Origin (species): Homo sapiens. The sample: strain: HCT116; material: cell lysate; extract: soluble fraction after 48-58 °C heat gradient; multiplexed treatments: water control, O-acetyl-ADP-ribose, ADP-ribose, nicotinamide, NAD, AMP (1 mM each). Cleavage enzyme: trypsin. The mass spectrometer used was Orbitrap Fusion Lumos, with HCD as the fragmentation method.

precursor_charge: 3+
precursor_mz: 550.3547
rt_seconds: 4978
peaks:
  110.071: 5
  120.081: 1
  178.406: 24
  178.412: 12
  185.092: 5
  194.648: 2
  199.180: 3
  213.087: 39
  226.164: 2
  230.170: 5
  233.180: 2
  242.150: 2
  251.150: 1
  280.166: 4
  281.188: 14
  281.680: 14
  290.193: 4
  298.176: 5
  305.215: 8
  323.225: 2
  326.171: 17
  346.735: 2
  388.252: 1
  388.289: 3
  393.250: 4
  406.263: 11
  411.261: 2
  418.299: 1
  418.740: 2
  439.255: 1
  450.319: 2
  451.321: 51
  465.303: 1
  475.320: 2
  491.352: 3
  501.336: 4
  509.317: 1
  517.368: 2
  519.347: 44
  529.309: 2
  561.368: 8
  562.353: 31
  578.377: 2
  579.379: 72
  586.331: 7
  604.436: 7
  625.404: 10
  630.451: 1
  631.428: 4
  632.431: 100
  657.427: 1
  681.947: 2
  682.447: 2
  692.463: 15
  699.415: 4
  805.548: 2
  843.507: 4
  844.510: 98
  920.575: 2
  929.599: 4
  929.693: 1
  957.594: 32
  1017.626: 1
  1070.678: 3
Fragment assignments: PD-CO internal 185.092; PD internal 213.087; y(1)++ 226.164; IQ internal 242.150; y(2)-NH3++ 281.680; y(2)++ 290.193; intact tag 305.215; LPD internal 326.171; y(3)++ 346.735; b(1) 406.263; LLPD internal 439.255; y(1) 451.321; a(2) 491.352; b(2)-H2O 501.336; y(6)++ 509.317; b(2) 519.347; y(2)-H2O 561.368; y(2)-NH3 562.353; y(2) 579.379; a(3) 604.436; b(3) 632.431; y(3) 692.463; y(4) 805.548; b(5) 844.510; y(5) 920.575; a(6) 929.599; b(6) 957.594; y(6) 1017.626; b(7) 1070.678
Leading candidate: (tmtpro)-TLLPDLIQK(tmtpro)
Chance of being right: 0.99
Modified residues: a TMTpro tag on the N-terminus and a TMTpro tag on K9; Formula: C64[13C]14H135N13[15N]4O20; Calculated monoisotopic mass: 1648.0420 Da; Matched intensity: 81%; Backbone bonds with an ion: 8 of 8; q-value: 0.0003; Protein match: Puromycin-sensitive aminopeptidase (NPEPPS, P55786); Protein's organism: Homo sapiens; Neutral mass: 1648.042 Da; Termini: one end was not made by the enzyme